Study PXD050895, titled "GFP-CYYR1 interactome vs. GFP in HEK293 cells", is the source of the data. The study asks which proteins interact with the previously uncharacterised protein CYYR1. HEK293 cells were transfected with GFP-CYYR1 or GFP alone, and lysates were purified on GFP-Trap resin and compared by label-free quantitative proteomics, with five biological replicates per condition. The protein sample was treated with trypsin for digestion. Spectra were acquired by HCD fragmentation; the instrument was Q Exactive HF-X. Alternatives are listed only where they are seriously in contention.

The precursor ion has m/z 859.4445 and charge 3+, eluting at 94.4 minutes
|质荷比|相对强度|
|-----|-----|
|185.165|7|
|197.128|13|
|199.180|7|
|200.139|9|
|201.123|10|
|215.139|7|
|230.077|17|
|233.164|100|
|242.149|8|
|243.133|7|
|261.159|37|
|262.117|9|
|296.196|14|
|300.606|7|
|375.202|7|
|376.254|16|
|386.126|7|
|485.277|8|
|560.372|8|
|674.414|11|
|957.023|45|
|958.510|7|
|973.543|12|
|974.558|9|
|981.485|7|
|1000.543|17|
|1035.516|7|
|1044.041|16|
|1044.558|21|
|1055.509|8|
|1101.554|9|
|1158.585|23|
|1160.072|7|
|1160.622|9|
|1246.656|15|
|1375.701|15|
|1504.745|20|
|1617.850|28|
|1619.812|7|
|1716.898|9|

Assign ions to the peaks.
376.254	y3+ +TKK
560.372	y5+ +AI
674.414	y6+ +N
973.543	y9+ +DAL
1246.656	y11+ +SW
1375.701	y12+ +E
1504.745	y13+ +E
1617.850	y14+ +L
1716.898	y15+ +V
957.023	y17++ +PV
1000.543	y18++ +S
1044.041	y19++ +S
1101.554	y20++ +D
1158.585	y21++ +N
261.159	b2+ +LF
375.202	b3+ +N
1035.516	y19-NH3++
233.164	a2+
197.128	int PV
215.139	int IT
230.077	int ND
243.133	int LE
262.117	int FN
296.196	int PVV

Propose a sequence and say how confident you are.
LFNDSSPVVLEESWDALNAITKK, 0.99